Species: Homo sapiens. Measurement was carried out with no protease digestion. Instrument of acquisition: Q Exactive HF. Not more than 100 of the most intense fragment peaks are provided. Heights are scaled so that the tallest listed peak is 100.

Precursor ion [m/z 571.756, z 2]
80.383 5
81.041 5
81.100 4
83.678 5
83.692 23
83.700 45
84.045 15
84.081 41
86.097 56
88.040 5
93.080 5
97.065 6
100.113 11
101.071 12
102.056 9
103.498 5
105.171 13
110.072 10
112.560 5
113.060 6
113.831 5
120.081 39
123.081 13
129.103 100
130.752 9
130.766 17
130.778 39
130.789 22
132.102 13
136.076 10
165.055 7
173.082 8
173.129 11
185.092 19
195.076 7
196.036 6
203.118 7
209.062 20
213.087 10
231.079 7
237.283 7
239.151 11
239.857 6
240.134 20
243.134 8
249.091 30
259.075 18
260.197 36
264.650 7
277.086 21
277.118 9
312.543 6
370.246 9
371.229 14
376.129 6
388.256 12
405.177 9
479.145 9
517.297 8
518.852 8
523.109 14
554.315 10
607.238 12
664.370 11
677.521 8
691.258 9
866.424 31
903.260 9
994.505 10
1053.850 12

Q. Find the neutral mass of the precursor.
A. In daltons, 1141.497, from (m/z − 1.00728) × 2.

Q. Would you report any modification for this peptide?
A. Yes, this peptide carries oxidation on M1.

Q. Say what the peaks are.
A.
132.102 → y1 +L
260.197 → y2 +K
388.256 → y3 +Q
517.297 → y4 +E
664.370 → y5 +F
866.424 → y7 +SD
277.086 → b2 +M[Oxidation]E
479.145 → b4 +SD
370.246 → y3-H2O
371.229 → y3-NH3
213.087 → b2-CH4SO
259.075 → b2-H2O
691.258 → b6-CH4SO
249.091 → a2
405.177 → internal-FEQ
84.045 → imm(E-H2O)
84.081 → imm(K-NH3)
86.097 → imm(L/I)
88.040 → imm(D)
101.071 → imm(Q)
102.056 → imm(E)
120.081 → imm(F)

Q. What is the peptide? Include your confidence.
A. M[Oxidation]ESDFEQKL
ID confidence: 0.99

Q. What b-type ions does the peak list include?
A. b2 and b4.

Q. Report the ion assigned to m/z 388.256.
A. m/z 388.256 is assigned as y3, that is, the last 3 residues (QKL), charge 1+.

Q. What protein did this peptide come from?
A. Protein diaphanous homolog 1 (DIAPH1, O60610), residues 505 to 513.

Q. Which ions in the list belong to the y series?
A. y1, y2, y3, y4, y5 and y7.